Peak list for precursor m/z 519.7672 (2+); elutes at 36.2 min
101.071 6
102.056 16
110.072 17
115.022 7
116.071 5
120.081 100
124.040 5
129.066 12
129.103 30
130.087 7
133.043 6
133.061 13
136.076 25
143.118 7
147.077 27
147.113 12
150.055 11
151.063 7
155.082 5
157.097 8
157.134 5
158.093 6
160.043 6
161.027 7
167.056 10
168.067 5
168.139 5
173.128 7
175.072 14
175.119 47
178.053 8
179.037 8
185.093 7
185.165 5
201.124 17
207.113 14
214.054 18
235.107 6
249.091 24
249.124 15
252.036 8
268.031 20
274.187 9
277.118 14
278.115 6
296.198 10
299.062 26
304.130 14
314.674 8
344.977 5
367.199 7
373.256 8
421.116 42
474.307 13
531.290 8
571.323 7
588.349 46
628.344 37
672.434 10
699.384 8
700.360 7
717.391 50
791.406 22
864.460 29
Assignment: SSFENTVVR
Reliability: very strong
Modifications: none; Chemical formula: C44H71N13O16; Precursor error: +5.5 ppm; Matched intensity: 41%; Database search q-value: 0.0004; Protein: Zinc finger protein 391 (ZNF391, Q9UJN7); Precursor neutral mass: 1037.520 Da; Residues the ladder does not order: none
Matched peaks: 102.056 [immonium E]; 120.081 [immonium F]; 147.077 [a2]; 158.093 [y1-NH3]; 175.072 [b2]; 175.119 [y1]; 274.187 [y2]; 304.130 [b3-H2O]; 373.256 [y3]; 474.307 [y4]; 571.323 [y5-NH3]; 588.349 [y5]; 699.384 [y6-H2O]; 700.360 [y6-NH3]; 717.391 [y6]; 864.460 [y7]

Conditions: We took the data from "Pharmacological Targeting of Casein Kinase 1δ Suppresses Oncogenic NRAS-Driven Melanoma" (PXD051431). Taxonomy: Homo sapiens. Conditions of this sample: strain: SK-MEL-103; material: cells; treatment: bait: empty vector (FLAG-S); extract: tandem affinity purification (anti-FLAG then S-protein). For digestion, trypsin was used. Measured on Q Exactive (HCD).